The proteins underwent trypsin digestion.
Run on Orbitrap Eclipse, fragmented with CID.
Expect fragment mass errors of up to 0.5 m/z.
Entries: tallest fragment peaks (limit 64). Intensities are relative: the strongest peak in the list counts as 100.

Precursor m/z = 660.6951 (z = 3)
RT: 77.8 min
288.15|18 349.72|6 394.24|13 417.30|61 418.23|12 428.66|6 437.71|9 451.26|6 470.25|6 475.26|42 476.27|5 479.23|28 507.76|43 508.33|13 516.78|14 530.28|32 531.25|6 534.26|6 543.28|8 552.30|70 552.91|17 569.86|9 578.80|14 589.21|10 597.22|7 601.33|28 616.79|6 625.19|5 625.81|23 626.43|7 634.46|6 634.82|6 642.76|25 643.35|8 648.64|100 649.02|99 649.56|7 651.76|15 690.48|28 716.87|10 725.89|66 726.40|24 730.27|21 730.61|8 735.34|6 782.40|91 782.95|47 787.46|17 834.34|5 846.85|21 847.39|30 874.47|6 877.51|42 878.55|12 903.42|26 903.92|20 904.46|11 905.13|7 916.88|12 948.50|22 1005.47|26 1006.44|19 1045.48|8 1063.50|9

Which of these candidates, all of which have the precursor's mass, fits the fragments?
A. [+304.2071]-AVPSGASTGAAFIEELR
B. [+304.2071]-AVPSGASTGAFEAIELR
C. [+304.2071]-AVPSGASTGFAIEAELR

Best fit: B
Series b and y, matched ions: 10 for A, 13 for B and 10 for C.

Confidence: confident, 99%
Matched peaks: 288.15 y2, 417.30 y3, 530.28 y4, 601.33 y5, 730.27 y6, 877.51 y7, 948.50 y8, 1005.47 y9, 597.22 y11 2+, 475.26 b2, 787.46 b6, 874.47 b7, 516.78 b9 2+, 552.30 b10 2+, 625.81 b11 2+, 690.48 b12 2+, 725.89 b13 2+, 782.40 b14 2+, 847.39 b15 2+, 903.42 b16 2+, 479.23 b8-H2O 2+, 507.76 b9-H2O 2+, 543.28 b10-H2O 2+, 616.79 b11-H2O 2+, 716.87 b13-H2O 2+, 418.23 y3 isotope, 476.27 b2 isotope, 531.25 y4 isotope, 878.55 y7 isotope, 1006.44 y9 isotope